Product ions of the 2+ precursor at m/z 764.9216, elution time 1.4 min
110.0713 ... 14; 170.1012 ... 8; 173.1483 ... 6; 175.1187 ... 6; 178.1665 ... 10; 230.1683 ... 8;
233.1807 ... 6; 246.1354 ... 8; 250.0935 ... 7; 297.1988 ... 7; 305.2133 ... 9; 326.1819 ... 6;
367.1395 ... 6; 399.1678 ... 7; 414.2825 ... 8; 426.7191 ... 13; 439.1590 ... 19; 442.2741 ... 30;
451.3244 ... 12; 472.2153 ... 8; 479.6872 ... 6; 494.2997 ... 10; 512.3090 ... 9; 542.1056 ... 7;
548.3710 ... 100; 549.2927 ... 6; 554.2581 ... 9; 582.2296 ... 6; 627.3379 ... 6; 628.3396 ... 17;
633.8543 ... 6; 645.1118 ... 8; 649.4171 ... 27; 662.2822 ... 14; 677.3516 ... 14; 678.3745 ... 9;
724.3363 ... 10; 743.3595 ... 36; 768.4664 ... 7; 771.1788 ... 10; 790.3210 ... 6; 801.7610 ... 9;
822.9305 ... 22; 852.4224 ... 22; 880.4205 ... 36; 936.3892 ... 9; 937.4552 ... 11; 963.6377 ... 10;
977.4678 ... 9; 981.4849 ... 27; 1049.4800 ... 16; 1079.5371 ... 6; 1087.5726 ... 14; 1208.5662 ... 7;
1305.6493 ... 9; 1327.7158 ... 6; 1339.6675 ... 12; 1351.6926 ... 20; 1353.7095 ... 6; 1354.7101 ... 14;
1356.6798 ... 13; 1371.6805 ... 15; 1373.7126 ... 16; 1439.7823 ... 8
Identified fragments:
* 451.3244 = y1 +K[TMTpro]
* 548.3710 = y2 +P
* 649.4171 = y3 +T
* 1087.5726 = y7
* 442.2741 = b1 +[TMTpro]-H
* 628.3396 = b3 +AD
* 743.3595 = b4 +D
* 880.4205 = b5 +H
* 981.4849 = b6 +T
* 768.4664 = y4-H2O
* 414.2825 = a1
* 439.1590 = internal-ADDH
* 110.0713 = immonium H
* 305.2133 = intact tag
Candidate: [TMTpro]-HADDHTPK[TMTpro], 0.99
Calculated mass: 1527.8291 Da
Mass error: -0.3 ppm
Matched intensity: 42%
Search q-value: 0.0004
Species: Homo sapiens
Order not shown by the fragments: A2-D3

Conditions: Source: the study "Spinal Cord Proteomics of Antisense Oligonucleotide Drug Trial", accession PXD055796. Species: Homo sapiens. The sample: run type: fraction series; material: spinal cord tissue; extract: high-pH reversed-phase peptide fraction; fraction: 57. Proteins were subjected to digestion with trypsin. Spectra from Orbitrap Astral, fragmentation method HCD.